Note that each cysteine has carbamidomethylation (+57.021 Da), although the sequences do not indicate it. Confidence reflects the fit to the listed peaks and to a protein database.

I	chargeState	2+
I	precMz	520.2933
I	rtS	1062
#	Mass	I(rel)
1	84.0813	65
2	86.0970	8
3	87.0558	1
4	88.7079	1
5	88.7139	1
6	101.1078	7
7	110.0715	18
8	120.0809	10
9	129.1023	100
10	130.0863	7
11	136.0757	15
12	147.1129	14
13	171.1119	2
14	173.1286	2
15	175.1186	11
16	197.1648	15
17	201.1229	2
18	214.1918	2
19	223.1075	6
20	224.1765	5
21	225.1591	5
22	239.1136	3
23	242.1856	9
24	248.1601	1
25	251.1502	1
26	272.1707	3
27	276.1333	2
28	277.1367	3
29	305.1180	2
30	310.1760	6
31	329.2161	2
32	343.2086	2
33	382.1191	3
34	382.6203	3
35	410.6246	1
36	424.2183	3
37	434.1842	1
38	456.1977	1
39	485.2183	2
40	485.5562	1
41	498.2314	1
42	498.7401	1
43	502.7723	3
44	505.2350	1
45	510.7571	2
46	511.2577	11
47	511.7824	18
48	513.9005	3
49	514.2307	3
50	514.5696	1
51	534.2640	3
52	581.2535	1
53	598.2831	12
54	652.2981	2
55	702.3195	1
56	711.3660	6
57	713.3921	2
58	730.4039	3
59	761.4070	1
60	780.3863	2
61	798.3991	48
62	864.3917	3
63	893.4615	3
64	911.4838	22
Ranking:
* KLSLSSNYK: high, 99%
Calculated monoisotopic mass: 1038.5710 Da | Precursor error: +1.0 ppm | Explained intensity: 73% | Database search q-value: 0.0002 | Residues whose order the peaks leave open: none
Assignments: 84.0813 -> immonium K-NH3; 86.0970 -> immonium L/I; 87.0558 -> immonium N; 101.1078 -> a1+; 129.1023 -> y1-H2O+; 130.0863 -> y1-NH3+; 136.0757 -> immonium Y; 147.1129 -> y1+; 173.1286 -> internal LS-CO; 201.1229 -> internal LS; 214.1918 -> a2+; 224.1765 -> b2-H2O+; 225.1591 -> b2-NH3+; 242.1856 -> b2+; 310.1760 -> y2+; 329.2161 -> b3+; 424.2183 -> y3+; 511.7824 -> p-NH3++; 581.2535 -> y5-NH3+; 598.2831 -> y5+; 711.3660 -> y6+; 730.4039 -> b7+; 780.3863 -> y7-H2O+; 798.3991 -> y7+; 911.4838 -> y8+

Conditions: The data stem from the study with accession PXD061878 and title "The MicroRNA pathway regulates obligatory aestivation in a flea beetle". Organism(s): Psylliodes chrysocephalus. Sample details: material: whole body, adult females (pool of 4). Peptides were generated by digestion with trypsin. For these measurements the instrument was Q Exactive and fragmentation was done by HCD.